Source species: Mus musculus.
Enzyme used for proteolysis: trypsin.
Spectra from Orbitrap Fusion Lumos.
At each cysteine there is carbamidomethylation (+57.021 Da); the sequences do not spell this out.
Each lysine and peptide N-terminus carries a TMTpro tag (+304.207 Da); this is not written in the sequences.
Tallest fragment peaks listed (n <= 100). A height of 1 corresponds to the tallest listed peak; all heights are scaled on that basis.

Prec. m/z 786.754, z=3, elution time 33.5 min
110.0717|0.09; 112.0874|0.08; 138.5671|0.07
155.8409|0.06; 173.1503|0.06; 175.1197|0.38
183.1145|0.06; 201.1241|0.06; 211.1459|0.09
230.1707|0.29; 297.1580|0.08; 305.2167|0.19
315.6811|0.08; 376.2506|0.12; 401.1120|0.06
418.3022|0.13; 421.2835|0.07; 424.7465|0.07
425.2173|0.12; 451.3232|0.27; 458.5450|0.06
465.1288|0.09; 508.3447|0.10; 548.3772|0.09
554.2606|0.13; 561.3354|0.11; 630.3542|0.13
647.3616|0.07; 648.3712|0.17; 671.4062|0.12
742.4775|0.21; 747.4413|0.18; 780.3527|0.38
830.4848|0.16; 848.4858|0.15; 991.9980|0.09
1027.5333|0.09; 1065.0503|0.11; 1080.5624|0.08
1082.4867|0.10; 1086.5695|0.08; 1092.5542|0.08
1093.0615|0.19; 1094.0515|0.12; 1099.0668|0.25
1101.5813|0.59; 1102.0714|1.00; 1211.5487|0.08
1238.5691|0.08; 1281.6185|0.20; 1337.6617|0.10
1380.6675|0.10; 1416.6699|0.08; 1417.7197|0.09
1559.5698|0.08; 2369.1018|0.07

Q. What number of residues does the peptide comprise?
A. 18 residues.

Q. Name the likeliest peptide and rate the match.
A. AGQSVTIVAQYRPEEYSR
Assignment confidence: 0.99
Could also be: none

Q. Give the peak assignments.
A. {"imm R-NH3": 112.0874, "y1": 175.1197, "intact tag": 305.2167, "b1": 376.2506, "y3": 425.2173, "y4": 554.2606, "b3": 561.3354, "b4-H2O": 630.3542, "b4": 648.3712, "b5": 747.4413, "y6": 780.3527, "b6-H2O": 830.4848, "b6": 848.4858, "y17^2+": 991.9980, "y8-NH3": 1082.4867, "b17^2+": 1092.5542, "b17^2+ isotope": 1093.0615, "y10-NH3": 1281.6185, "y11-NH3": 1380.6675}

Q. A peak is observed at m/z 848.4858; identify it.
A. It is b6 at m/z 848.4858: the first 6 residues (AGQSVT), charge 1+.

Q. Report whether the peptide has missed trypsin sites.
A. No missed sites.

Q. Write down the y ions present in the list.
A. y1, y3, y4, y6 and y17.